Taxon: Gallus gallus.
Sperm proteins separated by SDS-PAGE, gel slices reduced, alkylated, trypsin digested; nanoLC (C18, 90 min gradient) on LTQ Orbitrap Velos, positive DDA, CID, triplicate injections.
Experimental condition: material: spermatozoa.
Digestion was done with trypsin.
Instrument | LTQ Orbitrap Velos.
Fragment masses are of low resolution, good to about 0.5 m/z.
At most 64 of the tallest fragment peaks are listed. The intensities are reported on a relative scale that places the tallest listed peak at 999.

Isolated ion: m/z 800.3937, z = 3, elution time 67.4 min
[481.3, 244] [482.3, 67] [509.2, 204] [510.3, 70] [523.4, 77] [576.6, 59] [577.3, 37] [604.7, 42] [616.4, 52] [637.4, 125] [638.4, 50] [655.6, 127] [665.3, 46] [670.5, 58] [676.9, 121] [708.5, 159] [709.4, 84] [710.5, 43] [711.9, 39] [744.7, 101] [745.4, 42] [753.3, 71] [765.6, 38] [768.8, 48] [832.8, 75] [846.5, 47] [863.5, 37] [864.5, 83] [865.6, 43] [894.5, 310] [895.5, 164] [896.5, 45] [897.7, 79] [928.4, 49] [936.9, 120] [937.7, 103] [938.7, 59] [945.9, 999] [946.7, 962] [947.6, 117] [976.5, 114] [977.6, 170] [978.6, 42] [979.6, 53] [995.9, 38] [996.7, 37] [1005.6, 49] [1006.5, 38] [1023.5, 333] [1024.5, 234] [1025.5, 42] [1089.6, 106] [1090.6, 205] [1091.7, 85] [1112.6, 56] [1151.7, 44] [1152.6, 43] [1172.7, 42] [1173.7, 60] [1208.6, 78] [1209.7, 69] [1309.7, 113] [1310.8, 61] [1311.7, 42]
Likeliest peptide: AESTSSISSTNSLSAATTPTVGSSR
Confidence: uncertain, 40%
Could also be: SINKMGVSEPSDSSEPHLAKER isolated at M+1 (outside chance, 10%)
Measured neutral mass: 2398.159 Da
What each peak is for the first candidate:
[481.3, 244](unassigned) [482.3, 67](unassigned) [509.2, 204](unassigned) [510.3, 70](unassigned) [523.4, 77](unassigned) [576.6, 59](unassigned) [577.3, 37](unassigned) [604.7, 42](unassigned) [616.4, 52](unassigned) [637.4, 125](unassigned) [638.4, 50](unassigned) [655.6, 127](unassigned) [665.3, 46](unassigned) [670.5, 58](unassigned) [676.9, 121](b14++) [708.5, 159](unassigned) [709.4, 84](unassigned) [710.5, 43](unassigned) [711.9, 39](unassigned) [744.7, 101](unassigned) [745.4, 42](unassigned) [753.3, 71](unassigned) [765.6, 38](unassigned) [768.8, 48](unassigned) [832.8, 75](unassigned) [846.5, 47](unassigned) [863.5, 37](unassigned) [864.5, 83](unassigned) [865.6, 43](unassigned) [894.5, 310](unassigned) [895.5, 164](unassigned) [896.5, 45](unassigned) [897.7, 79](unassigned) [928.4, 49](unassigned) [936.9, 120](unassigned) [937.7, 103](unassigned) [938.7, 59](unassigned) [945.9, 999](unassigned) [946.7, 962](unassigned) [947.6, 117](unassigned) [976.5, 114](y10) [977.6, 170](unassigned) [978.6, 42](unassigned) [979.6, 53](unassigned) [995.9, 38](unassigned) [996.7, 37](unassigned) [1005.6, 49](unassigned) [1006.5, 38](unassigned) [1023.5, 333](unassigned) [1024.5, 234](unassigned) [1025.5, 42](unassigned) [1089.6, 106](unassigned) [1090.6, 205](unassigned) [1091.7, 85](unassigned) [1112.6, 56](unassigned) [1151.7, 44](unassigned) [1152.6, 43](unassigned) [1172.7, 42](unassigned) [1173.7, 60](unassigned) [1208.6, 78](unassigned) [1209.7, 69](unassigned) [1309.7, 113](unassigned) [1310.8, 61](unassigned) [1311.7, 42](unassigned)